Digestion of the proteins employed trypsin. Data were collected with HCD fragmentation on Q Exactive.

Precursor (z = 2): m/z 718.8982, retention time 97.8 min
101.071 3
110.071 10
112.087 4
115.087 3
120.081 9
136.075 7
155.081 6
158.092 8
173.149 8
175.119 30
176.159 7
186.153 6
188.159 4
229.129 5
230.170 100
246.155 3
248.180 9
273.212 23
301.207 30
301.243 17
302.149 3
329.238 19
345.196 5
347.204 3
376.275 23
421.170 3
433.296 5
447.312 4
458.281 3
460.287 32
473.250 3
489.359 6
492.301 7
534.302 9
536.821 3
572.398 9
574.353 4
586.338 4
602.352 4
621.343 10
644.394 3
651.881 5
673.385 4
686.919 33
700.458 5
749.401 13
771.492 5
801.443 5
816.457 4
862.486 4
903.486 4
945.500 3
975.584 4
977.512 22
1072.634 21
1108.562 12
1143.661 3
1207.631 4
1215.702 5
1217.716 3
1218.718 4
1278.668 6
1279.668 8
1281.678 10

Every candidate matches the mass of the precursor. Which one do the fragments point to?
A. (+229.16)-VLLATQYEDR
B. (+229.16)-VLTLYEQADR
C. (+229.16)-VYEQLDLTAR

(+229.16)-VYEQLDLTAR, labeled C. Totals of matched b and y ions: 3 for A, 3 for B and 14 for C.

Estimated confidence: 0.99
What each peak is:
mz,ion
101.071,imm. Q
112.087,imm. R-NH3
136.075,imm. Y
158.092,y1-NH3+
175.119,y1+
229.129,y2-NH3+
230.170,whole tag
246.155,y2+
301.243,a1+
329.238,b1+
347.204,y3+
421.170,int. YEQ
460.287,y4+
473.250,y8++
492.301,b2+
621.343,b3+
749.401,b4+
816.457,y7+
862.486,b5+
945.500,y8+
977.512,b6+
1108.562,y9+